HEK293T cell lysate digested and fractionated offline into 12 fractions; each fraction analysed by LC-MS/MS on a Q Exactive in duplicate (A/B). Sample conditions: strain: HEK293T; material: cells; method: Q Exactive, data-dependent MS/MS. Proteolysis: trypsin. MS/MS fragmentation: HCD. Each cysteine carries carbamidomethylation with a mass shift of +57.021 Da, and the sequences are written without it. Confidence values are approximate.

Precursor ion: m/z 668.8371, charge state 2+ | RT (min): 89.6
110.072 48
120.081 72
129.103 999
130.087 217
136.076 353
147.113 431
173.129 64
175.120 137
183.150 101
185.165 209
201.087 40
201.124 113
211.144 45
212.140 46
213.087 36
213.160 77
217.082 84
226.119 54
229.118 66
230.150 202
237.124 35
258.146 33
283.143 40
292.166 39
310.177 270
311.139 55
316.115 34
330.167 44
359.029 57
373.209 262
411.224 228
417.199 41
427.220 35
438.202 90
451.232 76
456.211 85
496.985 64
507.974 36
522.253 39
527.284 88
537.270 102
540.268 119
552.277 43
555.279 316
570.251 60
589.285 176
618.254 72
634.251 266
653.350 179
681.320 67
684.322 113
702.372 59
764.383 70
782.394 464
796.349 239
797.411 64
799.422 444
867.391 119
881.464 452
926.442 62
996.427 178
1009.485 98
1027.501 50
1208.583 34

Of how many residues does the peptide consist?
11 residues.

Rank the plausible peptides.
- [Gln->pyro-Glu]-QDTKVELETYK - 98%

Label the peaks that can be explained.
147.113: y1 +K, 310.177: y2 +Y, 411.224: y3 +T, 540.268: y4 +E, 653.350: y5 +L, 782.394: y6 +E, 881.464: y7 +V, 456.211: b4, 555.279: b5 +V, 684.322: b6 +E, 797.411: b7 +L, 926.442: b8 +E, 1027.501: b9 +T, 129.103: y1-H2O, 130.087: y1-NH3, 292.166: y2-H2O, 522.253: y4-H2O, 764.383: y6-H2O, 438.202: b4-H2O, 537.270: b5-H2O, 1009.485: b9-H2O, 527.284: a5, 201.124: internal VE-CO, 212.140: internal TK-H2O, 217.082: internal DT, 229.118: internal VE, 230.150: internal TK, 136.076: immonium Y